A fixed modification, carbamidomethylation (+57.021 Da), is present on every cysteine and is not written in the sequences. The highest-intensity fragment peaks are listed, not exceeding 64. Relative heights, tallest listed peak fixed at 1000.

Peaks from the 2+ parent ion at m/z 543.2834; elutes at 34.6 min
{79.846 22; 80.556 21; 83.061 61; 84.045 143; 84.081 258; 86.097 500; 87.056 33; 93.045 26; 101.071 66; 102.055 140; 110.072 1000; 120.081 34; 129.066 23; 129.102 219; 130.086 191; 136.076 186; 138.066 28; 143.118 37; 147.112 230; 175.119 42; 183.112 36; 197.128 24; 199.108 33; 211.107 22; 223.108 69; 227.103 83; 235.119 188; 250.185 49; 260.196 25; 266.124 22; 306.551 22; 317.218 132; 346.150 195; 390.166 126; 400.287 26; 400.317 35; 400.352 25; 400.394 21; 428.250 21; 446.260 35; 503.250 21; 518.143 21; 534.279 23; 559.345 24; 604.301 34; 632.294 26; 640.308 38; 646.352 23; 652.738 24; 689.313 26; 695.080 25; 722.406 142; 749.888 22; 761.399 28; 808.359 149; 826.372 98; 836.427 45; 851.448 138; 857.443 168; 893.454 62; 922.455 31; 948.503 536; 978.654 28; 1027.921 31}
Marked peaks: 84.045: imm(E-H2O); 84.081: imm(K-NH3); 86.097: imm(L/I); 102.055: imm(E); 110.072: imm(H); 129.102: y1-H2O; 130.086: y1-NH3; 136.076: imm(Y); 147.112: y1; 199.108: internal PE-CO; 227.103: internal PE; 235.119: b2; 260.196: y2; 317.218: y3; 346.150: b3-H2O; 390.166: internal PEY; 428.250: y4-H2O; 446.260: y4; 503.250: internal PEYL; 534.279: prec-H2O 2+; 559.345: y5; 632.294: internal PEYLE; 640.308: b5; 689.313: internal PEYLEG; 722.406: y6; 808.359: b7-H2O; 826.372: b7; 851.448: y7; 948.503: y8
Hits: {"HPEYLEGIK": "near certain, 99%"}
Formula: C50H76N12O15 | Error: -2.8 ppm | Matched intensity: 79% | Cleavages seen: 8 of 8 | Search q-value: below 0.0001 | Source protein: Adenosylhomocysteinase (G4LX03) | Measured neutral mass: 1084.552 Da | Residues the ladder does not order: none

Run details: The material is from Schistosoma mansoni. Sample conditions: material: esophageal fragment of adult worm; time: adult, 45 days after mouse infection. The protease here was trypsin. What were the spectra measured on? Q Exactive HF.